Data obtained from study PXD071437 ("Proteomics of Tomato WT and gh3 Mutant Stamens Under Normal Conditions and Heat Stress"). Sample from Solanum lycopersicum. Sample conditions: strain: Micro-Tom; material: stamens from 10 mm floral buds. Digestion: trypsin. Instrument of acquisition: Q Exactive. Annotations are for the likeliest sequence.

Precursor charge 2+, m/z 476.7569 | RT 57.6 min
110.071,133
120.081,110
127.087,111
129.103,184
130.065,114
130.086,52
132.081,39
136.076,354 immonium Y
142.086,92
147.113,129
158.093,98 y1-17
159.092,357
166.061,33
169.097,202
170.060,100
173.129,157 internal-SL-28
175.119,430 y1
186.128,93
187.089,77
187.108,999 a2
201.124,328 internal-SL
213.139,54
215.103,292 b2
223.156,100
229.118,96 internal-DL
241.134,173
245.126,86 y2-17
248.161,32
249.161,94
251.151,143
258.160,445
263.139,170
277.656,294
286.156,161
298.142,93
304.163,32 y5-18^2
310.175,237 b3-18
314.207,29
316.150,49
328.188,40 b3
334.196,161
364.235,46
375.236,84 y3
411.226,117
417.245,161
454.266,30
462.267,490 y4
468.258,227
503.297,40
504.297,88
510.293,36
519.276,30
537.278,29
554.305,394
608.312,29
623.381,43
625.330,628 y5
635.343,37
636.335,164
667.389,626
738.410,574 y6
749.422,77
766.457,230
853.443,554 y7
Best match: VDLYSLSR - 0.99
Modifications: none; Monoisotopic mass: 951.5025 Da; Backbone bonds with an ion: 6 of 7; Protein match: Dihydrolipoamide acetyltransferase component of pyruvate dehydrogenase complex (A0A3Q7IT31); Taxon: Solanum lycopersicum; Observed mass: 951.499 Da
Probable co-eluting peptide: WVIHIER (2+), giving 286.16 b2 | 417.25 y3 | 554.31 y4 | 667.39 y5 | 766.46 y6